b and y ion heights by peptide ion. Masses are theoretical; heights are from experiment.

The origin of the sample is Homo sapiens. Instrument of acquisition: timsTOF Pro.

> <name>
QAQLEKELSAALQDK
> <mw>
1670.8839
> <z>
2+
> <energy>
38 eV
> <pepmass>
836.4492
1169.616=0.57 = b11
940.510=0.26 = b8
827.426=0.58 = b7
732.389=1.00 = y7
645.357=0.82 = y6
END

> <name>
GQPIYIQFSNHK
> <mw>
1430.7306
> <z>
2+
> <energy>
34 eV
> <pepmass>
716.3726
1246.658=0.30 = y10
1149.605=0.08 = y9
1036.521=0.54 = y8
947.499=0.10 = b8
873.458=1.00 = y7
800.430=0.04 = b7
760.374=0.64 = y6
672.372=0.11 = b6
632.315=0.56 = y5
559.287=0.35 = b5
485.247=0.27 = y4
398.215=0.22 = y3
396.224=0.22 = b4
284.172=0.29 = y2
283.140=0.41 = b3
END

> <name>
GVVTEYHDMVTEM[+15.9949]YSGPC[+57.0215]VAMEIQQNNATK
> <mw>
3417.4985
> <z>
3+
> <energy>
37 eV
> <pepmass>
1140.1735
1187.497=1.00 = b21^2+
1176.568=0.20 = y10
1144.503=0.82 = y20^2+
1045.527=0.32 = y9
916.485=0.13 = y8
836.355=0.87 = b14^2+
830.893=1.00 = y15^2+
803.401=0.86 = y7
433.241=1.00 = y4
END

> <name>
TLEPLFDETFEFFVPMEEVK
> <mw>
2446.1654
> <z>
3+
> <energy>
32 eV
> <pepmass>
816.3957
1046.504=0.13 = b9
873.900=0.11 = y14^2+
816.414=0.18 = b7
816.387=1.00 = y13^2+
732.360=0.04 = y6
701.342=0.10 = y11^2+
END

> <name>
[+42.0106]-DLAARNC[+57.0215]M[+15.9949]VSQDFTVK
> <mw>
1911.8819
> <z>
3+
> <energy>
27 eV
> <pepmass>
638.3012
1089.482=0.36 = b9
990.413=0.33 = b8
923.483=0.39 = y8
824.415=0.75 = y7
737.383=0.30 = y6
545.244=0.64 = b9^2+
495.710=0.65 = b8^2+
462.245=0.61 = y8^2+
413.203=1.00 = b4
412.711=0.64 = y7^2+
END

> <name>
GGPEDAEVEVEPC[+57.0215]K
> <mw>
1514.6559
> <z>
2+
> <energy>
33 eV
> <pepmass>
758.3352
1060.498=0.84 = y9
884.363=0.62 = b9
761.350=0.34 = y6
755.321=0.75 = b8
533.239=1.00 = y4
404.196=0.69 = y3
341.146=0.92 = b4
END

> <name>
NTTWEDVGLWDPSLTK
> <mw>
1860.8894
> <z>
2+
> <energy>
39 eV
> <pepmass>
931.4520
1359.679=0.16 = y12
1230.636=0.34 = y11
1202.548=0.41 = b10
1115.609=0.41 = y10
1016.541=0.49 = y9
1016.468=0.43 = b9
959.520=0.53 = y8
903.384=0.34 = b8
846.436=0.39 = y7
846.363=0.32 = b7
747.294=0.45 = b6
660.356=0.16 = y6
632.267=0.46 = b5
545.329=1.00 = y5
317.146=0.37 = b3
END

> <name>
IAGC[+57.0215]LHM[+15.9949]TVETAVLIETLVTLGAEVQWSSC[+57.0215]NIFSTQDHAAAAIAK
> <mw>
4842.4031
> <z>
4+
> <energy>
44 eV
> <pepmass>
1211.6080
1494.748=0.33 = y28^2+
1388.672=0.17 = y26^2+
1338.148=0.24 = y25^2+
1319.695=0.39 = b25^2+
1281.606=0.54 = y24^2+
1253.095=0.39 = y23^2+
1217.576=0.62 = y22^2+
1170.121=0.34 = b22^2+
1085.068=0.42 = b20^2+
1039.492=0.45 = y19^2+
1034.545=0.47 = b19^2+
946.452=0.67 = y18^2+
928.468=0.28 = b17^2+
902.936=0.39 = y17^2+
813.423=1.00 = b15^2+
756.881=0.51 = b14^2+
700.339=0.56 = b13^2+
650.805=0.42 = b12^2+
331.234=0.35 = y3
END

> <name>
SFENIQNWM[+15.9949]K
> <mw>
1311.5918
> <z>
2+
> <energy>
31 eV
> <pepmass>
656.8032
1166.494=0.30 = b9
1078.499=0.44 = y8
949.456=0.36 = y7
835.413=0.38 = y6
722.329=0.68 = y5
719.336=0.48 = b6
594.270=1.00 = y4
591.277=0.48 = b5
480.228=0.59 = y3
478.193=0.48 = b4
364.150=0.48 = b3
294.148=0.76 = y2
235.108=0.82 = b2
END

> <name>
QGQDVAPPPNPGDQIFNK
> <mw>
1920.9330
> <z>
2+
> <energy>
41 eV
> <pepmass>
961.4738
1101.532=0.47 = b11
918.468=0.74 = y8
821.415=0.52 = y7
764.394=1.00 = y6
528.241=0.84 = b5
END

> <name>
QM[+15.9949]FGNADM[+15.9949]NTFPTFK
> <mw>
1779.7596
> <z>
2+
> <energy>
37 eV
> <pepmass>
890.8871
1487.593=0.12 = b13
1289.493=0.10 = b11
1187.540=0.19 = y10
1142.424=0.02 = b10
1116.503=0.23 = y9
1001.476=0.10 = y8
854.441=0.18 = y7
780.298=0.24 = b7
740.398=0.21 = y6
665.271=0.06 = b6
639.350=0.40 = y5
594.234=0.15 = b5
492.282=1.00 = y4
423.170=0.27 = b3
395.229=0.17 = y3
294.181=0.14 = y2
276.101=0.23 = b2
END

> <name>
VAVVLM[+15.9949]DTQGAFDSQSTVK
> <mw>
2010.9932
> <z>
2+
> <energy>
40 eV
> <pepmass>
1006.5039
1643.758=0.31 = y15
1268.612=0.39 = y12
1167.564=0.19 = y11
1039.505=0.75 = y10
1030.524=0.48 = b10
982.484=0.53 = y9
973.502=0.47 = b9
911.447=0.34 = y8
845.444=0.51 = b8
764.378=0.43 = y7
744.396=0.65 = b7
649.352=0.43 = y6
629.369=0.51 = b6
562.320=1.00 = y5
482.334=0.71 = b5
369.250=0.88 = b4
347.229=0.67 = y3
270.181=0.60 = b3
END

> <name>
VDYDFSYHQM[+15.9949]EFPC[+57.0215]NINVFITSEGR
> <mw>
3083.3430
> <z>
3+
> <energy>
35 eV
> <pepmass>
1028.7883
1506.737=0.44 = y13
1268.551=0.42 = b20^2+
1029.475=1.00 = y17^2+
1022.527=0.32 = y9
975.377=0.73 = b15^2+
908.484=0.37 = y8
809.415=0.36 = y7
789.814=0.98 = b12^2+
753.872=0.38 = y13^2+
662.347=0.91 = y6
549.263=0.45 = y5
448.215=0.60 = y4
END